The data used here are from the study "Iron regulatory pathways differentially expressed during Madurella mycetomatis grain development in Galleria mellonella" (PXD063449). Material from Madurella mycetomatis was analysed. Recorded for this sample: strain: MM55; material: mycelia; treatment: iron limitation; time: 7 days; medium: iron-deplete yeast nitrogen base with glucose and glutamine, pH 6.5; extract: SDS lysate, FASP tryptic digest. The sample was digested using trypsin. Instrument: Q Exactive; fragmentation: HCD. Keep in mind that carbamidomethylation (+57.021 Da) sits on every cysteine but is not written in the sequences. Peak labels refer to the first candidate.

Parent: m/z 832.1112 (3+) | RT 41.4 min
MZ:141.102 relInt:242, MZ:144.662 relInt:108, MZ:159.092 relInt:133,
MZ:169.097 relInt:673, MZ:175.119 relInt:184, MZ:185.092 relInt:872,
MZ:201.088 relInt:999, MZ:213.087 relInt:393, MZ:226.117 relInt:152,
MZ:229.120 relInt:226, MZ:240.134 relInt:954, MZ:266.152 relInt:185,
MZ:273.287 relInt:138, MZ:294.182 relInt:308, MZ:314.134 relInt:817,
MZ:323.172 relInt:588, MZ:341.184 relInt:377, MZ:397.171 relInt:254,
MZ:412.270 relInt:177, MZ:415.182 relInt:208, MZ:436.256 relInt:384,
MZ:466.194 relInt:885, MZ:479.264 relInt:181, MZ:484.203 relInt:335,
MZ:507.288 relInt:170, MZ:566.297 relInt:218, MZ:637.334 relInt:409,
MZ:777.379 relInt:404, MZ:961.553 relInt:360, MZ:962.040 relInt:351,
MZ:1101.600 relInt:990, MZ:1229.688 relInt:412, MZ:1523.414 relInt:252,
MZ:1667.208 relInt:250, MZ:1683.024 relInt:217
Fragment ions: y2 +FK at 294.182; y4 +AA at 436.256; y7 +PDE at 777.379; y10 +PVK at 1101.600; y11 +K at 1229.688; y19²⁺ at 961.553; b2 +[+42.0106]-AA at 185.092; b3 +E at 314.134; b4 +T at 415.182; b4-H2O at 397.171; b5-H2O at 484.203; internal APA at 240.134; internal KPD at 341.184; internal PAAPAA at 479.264
Proposed sequence: [+42.0106]-AAETSAPAAPAATIKPVKPDEAAFK 0.90
Modifications: acetylation on the N-terminus | Molecular formula: C112H180N28O36 | Share of listed intensity explained: 50% | Bonds covered: 9 of 24 | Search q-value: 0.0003 | Taxon: Madurella mycetomatis | Neutral mass: 2493.312 Da | Order taken from the database: A1-A2, S5-A6, P7-I14, P16-K18, P19-E21, F24-K25